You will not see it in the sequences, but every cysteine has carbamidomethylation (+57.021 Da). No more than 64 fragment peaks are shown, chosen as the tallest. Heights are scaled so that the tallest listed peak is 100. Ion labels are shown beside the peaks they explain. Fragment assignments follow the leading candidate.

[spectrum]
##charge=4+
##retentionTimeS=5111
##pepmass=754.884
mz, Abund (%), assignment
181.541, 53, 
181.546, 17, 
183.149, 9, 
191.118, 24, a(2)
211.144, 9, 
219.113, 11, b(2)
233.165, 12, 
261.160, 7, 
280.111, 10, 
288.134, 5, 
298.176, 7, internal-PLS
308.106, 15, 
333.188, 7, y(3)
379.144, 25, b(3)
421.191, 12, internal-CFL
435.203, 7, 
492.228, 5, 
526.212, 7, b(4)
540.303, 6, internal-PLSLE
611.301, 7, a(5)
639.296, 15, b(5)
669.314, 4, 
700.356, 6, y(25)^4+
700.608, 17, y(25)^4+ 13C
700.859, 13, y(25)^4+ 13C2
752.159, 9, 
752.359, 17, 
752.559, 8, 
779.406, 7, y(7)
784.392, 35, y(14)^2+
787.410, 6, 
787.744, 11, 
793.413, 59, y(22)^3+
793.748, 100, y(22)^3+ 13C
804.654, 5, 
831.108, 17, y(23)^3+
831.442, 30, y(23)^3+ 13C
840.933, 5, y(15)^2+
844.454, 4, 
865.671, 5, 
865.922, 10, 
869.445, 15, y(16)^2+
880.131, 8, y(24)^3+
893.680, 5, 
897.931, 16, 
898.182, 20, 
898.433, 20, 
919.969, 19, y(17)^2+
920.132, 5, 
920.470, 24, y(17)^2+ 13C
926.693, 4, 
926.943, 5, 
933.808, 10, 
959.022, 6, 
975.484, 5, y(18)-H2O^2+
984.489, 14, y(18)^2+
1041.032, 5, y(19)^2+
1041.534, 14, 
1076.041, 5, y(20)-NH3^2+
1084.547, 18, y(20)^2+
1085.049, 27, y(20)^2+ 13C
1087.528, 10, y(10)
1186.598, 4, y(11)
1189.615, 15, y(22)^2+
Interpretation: AFCFLPLSLETGLPFHVNGHFALDSAR - 99%
PTMs: only the fixed ones
Elemental formula: C140H206N36O37S
Calculated monoisotopic mass: 3015.5065 Da
Matched intensity: 64%
Protein match: Sacsin (SACS, Q9NZJ4)
Precursor neutral mass: 3015.507 Da

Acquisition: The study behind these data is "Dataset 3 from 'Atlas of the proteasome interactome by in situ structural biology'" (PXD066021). The material is from Homo sapiens. Sample details: strain: HCT116; material: cells; genotype: RPN11 biotin-TEV tagged knock-in; treatment: in situ SDA UV crosslinking. The proteins underwent trypsin digestion. Which instrument? Orbitrap Eclipse.